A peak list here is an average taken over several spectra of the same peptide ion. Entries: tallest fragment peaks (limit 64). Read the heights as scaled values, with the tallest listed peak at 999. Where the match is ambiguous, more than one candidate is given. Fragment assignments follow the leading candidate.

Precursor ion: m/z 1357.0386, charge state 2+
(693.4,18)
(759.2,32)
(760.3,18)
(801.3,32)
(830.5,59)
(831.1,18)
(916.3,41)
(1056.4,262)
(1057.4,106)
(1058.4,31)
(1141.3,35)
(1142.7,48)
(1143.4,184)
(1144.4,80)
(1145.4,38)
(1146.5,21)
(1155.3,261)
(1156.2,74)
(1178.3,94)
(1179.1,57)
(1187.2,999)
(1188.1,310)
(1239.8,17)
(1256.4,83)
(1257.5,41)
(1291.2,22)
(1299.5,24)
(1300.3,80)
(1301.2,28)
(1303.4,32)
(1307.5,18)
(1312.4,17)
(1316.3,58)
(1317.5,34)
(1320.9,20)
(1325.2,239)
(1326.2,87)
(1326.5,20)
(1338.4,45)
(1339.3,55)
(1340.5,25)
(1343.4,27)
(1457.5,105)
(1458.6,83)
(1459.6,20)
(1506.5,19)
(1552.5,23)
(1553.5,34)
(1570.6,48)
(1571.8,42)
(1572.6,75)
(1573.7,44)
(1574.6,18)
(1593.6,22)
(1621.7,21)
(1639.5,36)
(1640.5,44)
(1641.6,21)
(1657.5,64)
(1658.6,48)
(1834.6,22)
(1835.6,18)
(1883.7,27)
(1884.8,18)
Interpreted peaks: 759.2 is y5, 1056.4 is y8, 1143.4 is y9, 1343.4 is y11, 1572.6 is y13, 1834.6 is y15, 1187.2 is y21 2+, 1300.3 is y23 2+, 1141.3 is b12, 1570.6 is b16, 1657.5 is b17, 1883.7 is b19, 1326.5 is y11-NH3, 1552.5 is b16-H2O, 1553.5 is b16-NH3, 1640.5 is b17-NH3, 1256.4 is b13 or y10, 1457.5 is b15 or y12, 760.3 is y5 iso1, 1057.4 is y8 iso1, 1144.4 is y9 iso1, 1573.7 is y13 iso1, 1641.6 is b17-NH3 iso1, 1658.6 is b17 iso1, 1835.6 is y15 iso1, 1884.8 is b19 iso1
Possible sequences:
  GGPEPPASGEM(ox)DDNSLSPEAC(cam)YEC(cam)K (secure)
Elemental formula: C109H165N29O46S3; Bonds covered: 9 of 24

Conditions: The sample was obtained from Rattus norvegicus. The experiment used CID for fragmentation. Expect fragment mass errors of up to 0.5 m/z.